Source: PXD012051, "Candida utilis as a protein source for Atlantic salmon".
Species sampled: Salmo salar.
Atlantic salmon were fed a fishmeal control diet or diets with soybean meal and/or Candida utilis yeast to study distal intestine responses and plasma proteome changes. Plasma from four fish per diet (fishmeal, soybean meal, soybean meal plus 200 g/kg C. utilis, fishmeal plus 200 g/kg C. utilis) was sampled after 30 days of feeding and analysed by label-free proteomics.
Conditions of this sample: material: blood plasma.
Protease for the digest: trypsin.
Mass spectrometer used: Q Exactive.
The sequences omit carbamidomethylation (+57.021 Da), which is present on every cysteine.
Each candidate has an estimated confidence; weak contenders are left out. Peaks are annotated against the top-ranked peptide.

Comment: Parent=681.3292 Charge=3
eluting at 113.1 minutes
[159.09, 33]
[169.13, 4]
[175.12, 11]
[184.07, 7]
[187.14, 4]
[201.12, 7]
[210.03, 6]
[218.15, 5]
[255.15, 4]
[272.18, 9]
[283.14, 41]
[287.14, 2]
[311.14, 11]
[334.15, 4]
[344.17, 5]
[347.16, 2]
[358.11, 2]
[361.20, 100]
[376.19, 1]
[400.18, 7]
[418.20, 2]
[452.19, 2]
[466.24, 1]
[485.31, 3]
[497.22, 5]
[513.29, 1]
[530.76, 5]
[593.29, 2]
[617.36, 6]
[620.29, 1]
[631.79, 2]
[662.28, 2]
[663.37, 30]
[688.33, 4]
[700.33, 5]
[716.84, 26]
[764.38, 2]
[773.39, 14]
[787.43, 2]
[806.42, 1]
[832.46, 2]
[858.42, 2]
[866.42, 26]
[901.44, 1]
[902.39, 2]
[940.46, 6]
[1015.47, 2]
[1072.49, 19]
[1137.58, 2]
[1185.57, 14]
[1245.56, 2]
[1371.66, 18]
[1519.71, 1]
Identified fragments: 175.12 y1; 361.20 y2; 662.28 y5; 530.76 y8²⁺; 631.79 y10²⁺; 688.33 y11²⁺; 716.84 y12²⁺; 773.39 y13²⁺; 866.42 y14²⁺; 311.14 b2; 497.22 b3; 344.17 y2-NH3; 764.38 y13-H2O²⁺; 283.14 a2; 201.12 LS internal; 334.15 FW internal; 159.09 Imm-W
Best match: YFWIGLSDRELEGDWR, firm, 99%
Modified residues: none | Precursor mass error: -1.8 ppm | Observed mass: 2040.966 Da | Specificity: one end was not made by the enzyme